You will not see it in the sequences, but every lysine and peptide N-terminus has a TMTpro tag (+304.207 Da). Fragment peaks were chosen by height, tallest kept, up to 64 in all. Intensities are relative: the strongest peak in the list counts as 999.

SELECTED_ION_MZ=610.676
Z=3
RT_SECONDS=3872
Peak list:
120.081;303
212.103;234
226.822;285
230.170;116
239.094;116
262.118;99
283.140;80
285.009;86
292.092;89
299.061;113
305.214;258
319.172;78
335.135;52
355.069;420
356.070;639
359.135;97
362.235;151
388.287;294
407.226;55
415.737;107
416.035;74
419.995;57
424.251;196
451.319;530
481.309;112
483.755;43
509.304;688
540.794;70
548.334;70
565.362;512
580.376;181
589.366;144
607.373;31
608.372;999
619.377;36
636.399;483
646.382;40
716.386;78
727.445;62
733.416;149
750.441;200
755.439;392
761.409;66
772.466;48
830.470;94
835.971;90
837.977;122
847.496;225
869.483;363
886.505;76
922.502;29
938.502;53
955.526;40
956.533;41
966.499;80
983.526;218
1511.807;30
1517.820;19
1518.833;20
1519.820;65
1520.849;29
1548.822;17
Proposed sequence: GFVFNNPNANK (0.99)
Chemical formula: C71[13C]14H130N18[15N]4O22 | Theoretical neutral mass: 1829.0081 Da | Matched intensity: 65% | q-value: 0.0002 | Source protein: Scaffold protein for iron-sulfur cluster assembly (sufA, Q6MNP9) | Position in protein: 117-127 | Organism: Bdellovibrio bacteriovorus | Residues whose order the peaks leave open: none
Fragment annotation:
y1 451.319
y2 565.362
y3 636.399
y4 750.441
y5 847.496
y5^2 424.251
b1 362.235
b2 509.304
b3 608.372
b4 755.439
b5 869.483
b6 983.526
y2-NH3 548.334
y3-NH3 619.377
y4-NH3 733.416
y5-NH3 830.470
y5-NH3^2 415.737
b6-NH3 966.499
a2 481.309
a3 580.376
a4 727.445
a6 955.526
int. NP 212.103
int. FN 262.118
int. PNA 283.140
immonium F 120.081
whole tag 305.214
a6 isotope 956.533

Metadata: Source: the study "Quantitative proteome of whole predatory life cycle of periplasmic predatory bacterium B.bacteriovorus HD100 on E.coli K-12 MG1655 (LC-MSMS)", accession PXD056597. Sampled organism(s): Bdellovibrio bacteriovorus HD100. The sample: strain: HD100 and K-12 MG1655; material: cell pellet; genotype: wild type; medium: Ca/HEPES buffer. Digestion protease: trypsin. MS instrument: Orbitrap Fusion Lumos.